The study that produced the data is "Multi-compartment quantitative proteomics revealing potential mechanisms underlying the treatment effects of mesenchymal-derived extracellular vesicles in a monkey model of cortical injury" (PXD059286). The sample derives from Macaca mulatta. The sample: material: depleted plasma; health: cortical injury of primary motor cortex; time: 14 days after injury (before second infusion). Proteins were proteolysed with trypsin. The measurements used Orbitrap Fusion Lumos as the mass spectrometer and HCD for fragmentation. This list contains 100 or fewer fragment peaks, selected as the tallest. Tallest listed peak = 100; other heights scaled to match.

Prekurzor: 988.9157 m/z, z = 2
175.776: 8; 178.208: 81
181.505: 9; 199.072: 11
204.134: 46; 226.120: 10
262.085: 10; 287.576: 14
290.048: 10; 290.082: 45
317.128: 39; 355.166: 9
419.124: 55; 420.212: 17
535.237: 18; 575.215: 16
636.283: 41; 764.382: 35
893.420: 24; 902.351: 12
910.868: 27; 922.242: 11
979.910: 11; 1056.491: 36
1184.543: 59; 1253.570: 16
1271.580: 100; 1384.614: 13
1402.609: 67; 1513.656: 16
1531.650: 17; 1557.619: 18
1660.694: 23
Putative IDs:
1) GVC[+57.0215]EEMSGAYEKTDTDGK, probability 0.99
PTMs: carbamidomethylation on C3 | Formula: C79H125N21O34S2 | Matched intensity: 82% | Cleavages seen: 13 of 17 | Residues whose order the peaks leave open: G1-V2, G8-A9, T15-D16, G17-K18
Fragment ions: 204.134 = y2, 262.085 = internal C[+57.0215]E-CO, 290.082 = internal C[+57.0215]E, 317.128 = b3, 419.124 = internal C[+57.0215]EE, 420.212 = y4, 535.237 = y5, 575.215 = b5, 636.283 = y6, 764.382 = y7, 893.420 = y8, 902.351 = y16-NH3²⁺, 910.868 = y16²⁺, 979.910 = p-H2O²⁺, 1056.491 = y9, 1184.543 = y11, 1253.570 = y12-H2O, 1271.580 = y12, 1384.614 = y13-H2O, 1402.609 = y13, 1513.656 = y14-H2O, 1531.650 = y14, 1557.619 = b14, 1660.694 = y15